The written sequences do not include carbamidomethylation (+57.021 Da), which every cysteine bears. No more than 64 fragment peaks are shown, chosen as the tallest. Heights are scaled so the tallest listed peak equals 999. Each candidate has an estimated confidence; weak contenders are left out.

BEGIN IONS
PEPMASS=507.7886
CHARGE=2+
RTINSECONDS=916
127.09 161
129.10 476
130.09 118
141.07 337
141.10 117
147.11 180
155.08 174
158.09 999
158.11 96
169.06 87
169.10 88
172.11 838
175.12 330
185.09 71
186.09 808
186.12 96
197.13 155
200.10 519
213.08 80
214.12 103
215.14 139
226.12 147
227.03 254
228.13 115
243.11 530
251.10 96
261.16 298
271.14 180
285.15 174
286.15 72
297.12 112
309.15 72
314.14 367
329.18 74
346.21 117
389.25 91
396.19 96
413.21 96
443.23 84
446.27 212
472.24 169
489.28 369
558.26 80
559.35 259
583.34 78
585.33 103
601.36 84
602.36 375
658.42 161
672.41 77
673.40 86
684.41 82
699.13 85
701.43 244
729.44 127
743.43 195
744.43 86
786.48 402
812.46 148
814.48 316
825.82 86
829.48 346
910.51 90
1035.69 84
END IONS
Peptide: NAGAVIGK(+43.01)GGK, 80%
Measured neutral mass: 1013.563 Da
Peak annotations:
- 129.10: y1-H2O+
- 130.09: y1-NH3+
- 147.11: y1+
- 158.09: a2+
- 169.06: b2-NH3+
- 186.09: b2+
- 186.12: y2-H2O+
- 200.10: AGA internal
- 228.13: GAV internal
- 243.11: b3+
- 261.16: y3+
- 297.12: b4-NH3+
- 314.14: b4+
- 396.19: b5-NH3+
- 413.21: b5+
- 472.24: y5-NH3+
- 489.28: y5+
- 585.33: y6-NH3+
- 602.36: y6+
- 684.41: y7-NH3+
- 701.43: y7+
- 812.46: y9-NH3+
- 829.48: y9+

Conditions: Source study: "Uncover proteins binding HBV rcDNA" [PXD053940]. The sample was obtained from Homo sapiens. Conditions of this sample: strain: HepG2-NTCP-K7; material: cell extract; time: 5 min; extract: streptavidin bead pull-down, urea elution. Digest: trypsin. Instrument used: Orbitrap Exploris 480. Fragmentation used: HCD.